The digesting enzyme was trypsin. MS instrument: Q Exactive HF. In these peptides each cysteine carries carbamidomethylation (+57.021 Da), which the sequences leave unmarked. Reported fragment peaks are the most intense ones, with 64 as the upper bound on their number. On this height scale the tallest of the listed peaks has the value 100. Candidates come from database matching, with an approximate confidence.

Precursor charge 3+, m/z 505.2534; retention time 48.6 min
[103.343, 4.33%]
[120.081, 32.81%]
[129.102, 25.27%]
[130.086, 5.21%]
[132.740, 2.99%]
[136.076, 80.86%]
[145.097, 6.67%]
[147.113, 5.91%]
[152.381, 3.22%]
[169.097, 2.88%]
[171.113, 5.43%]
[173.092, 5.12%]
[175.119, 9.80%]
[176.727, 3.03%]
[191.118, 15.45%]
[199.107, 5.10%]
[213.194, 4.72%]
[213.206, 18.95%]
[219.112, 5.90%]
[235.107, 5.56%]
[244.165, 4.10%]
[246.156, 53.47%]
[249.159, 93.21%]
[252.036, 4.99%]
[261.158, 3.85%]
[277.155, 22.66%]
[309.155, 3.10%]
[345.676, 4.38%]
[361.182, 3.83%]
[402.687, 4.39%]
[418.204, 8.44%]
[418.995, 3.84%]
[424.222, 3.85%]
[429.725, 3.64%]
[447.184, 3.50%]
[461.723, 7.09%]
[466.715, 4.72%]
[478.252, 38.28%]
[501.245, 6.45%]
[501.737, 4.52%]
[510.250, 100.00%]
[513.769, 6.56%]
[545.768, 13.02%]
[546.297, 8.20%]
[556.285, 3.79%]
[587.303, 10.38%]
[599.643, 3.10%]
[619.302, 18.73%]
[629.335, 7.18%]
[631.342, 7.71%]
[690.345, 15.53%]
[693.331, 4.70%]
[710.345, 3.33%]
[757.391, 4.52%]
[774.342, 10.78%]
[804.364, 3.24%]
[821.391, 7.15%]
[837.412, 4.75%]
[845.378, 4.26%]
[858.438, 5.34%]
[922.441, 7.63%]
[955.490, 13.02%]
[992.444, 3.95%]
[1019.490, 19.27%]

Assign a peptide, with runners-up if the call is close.
YIFAPTQM[+15.9949]KGN[+0.9840]AR [99%]

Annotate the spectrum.
F immonium = 120.081; Y immonium = 136.076; int. AP = 169.097; int. PT-CO = 171.113; y1 = 175.119; int. FA-CO = 191.118; int. PT = 199.107; int. FA = 219.112; y2 = 246.156; a2 = 249.159; int. IF = 261.158; b2 = 277.155; y3 = 361.182; y7-NH3++ = 402.687; y4 = 418.204; b3 = 424.222; y8-CH4SO++ = 429.725; y8++ = 461.723; y9-CH4SO++ = 478.252; y9-H2O++ = 501.245; y9-NH3++ = 501.737; y9++ = 510.250; y10-CH4SO++ = 513.769; y10++ = 545.768; y5 = 546.297; y11-CH4SO++ = 587.303; y11++ = 619.302; y6-CH4SO = 629.335; y6 = 693.331; y7-CH4SO = 757.391; y7-NH3 = 804.364; y7 = 821.391; y8-CH4SO = 858.438; y8 = 922.441; y9-CH4SO = 955.490; y9 = 1019.490

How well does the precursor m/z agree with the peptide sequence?
Theoretical m/z = 505.2538, thus error = -0.7 ppm.